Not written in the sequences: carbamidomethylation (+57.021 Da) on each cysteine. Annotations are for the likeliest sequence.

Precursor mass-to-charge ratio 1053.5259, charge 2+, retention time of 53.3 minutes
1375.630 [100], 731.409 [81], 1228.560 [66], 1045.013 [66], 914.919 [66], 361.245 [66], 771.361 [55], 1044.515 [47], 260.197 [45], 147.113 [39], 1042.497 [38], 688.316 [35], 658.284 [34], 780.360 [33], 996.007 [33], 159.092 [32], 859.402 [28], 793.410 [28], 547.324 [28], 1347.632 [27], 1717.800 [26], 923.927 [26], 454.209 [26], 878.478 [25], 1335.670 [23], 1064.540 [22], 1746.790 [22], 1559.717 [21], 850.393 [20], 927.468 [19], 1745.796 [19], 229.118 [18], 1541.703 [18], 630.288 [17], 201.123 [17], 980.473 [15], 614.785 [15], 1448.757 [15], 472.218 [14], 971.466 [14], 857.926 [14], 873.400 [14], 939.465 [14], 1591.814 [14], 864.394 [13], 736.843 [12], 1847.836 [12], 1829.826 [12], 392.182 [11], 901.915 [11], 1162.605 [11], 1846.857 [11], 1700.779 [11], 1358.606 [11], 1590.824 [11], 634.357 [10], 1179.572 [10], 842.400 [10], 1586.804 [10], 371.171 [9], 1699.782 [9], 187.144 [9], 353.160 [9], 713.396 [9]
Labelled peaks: {"147.113": "y1", "159.092": "imm. W", "201.123": "a2", "229.118": "b2", "260.197": "y2", "353.160": "PSW-H2O internal", "361.245": "y3", "371.171": "PSW internal", "392.182": "b3", "472.218": "PSWT internal", "547.324": "y4", "614.785": "b10^2+", "630.288": "a5", "634.357": "y5", "658.284": "b5", "688.316": "b11^2+", "713.396": "y6-H2O", "731.409": "y6", "736.843": "b12^2+", "771.361": "b6", "780.360": "b13^2+", "793.410": "y13^2+", "857.926": "y14^2+", "864.394": "b14-H2O^2+", "873.400": "b14^2+", "878.478": "y7", "914.919": "b15-H2O^2+", "923.927": "b15^2+", "927.468": "b7", "939.465": "y15^2+", "971.466": "b16-H2O^2+", "980.473": "b16^2+", "996.007": "y16^2+", "1042.497": "b8", "1044.515": "prec-H2O^2+", "1045.013": "prec-NH3^2+", "1064.540": "y9", "1179.572": "y10", "1228.560": "b10", "1335.670": "y11", "1347.632": "a11", "1358.606": "b11-NH3", "1375.630": "b11", "1448.757": "y12", "1541.703": "b13-H2O", "1559.717": "b13", "1717.800": "a14", "1745.796": "b14", "1746.790": "b14 M+1", "1829.826": "b15-NH3", "1846.857": "b15"}
Best candidate: DLYEHIRDGEFPSWTLK 90%
Mods: none
Intensity explained: 89%
Protein match: Catalase (katA, Q0RKZ4)
Organism: Frankia alni
Order not fixed by the main ion series: G9-E10

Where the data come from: Organism: Frankia alni ACN14a. Proteins briefly run into SDS-PAGE, excised as a single band, trypsin-digested; peptides analysed by nanoLC-MS/MS on a Q Exactive HF. Protease for the digest: trypsin.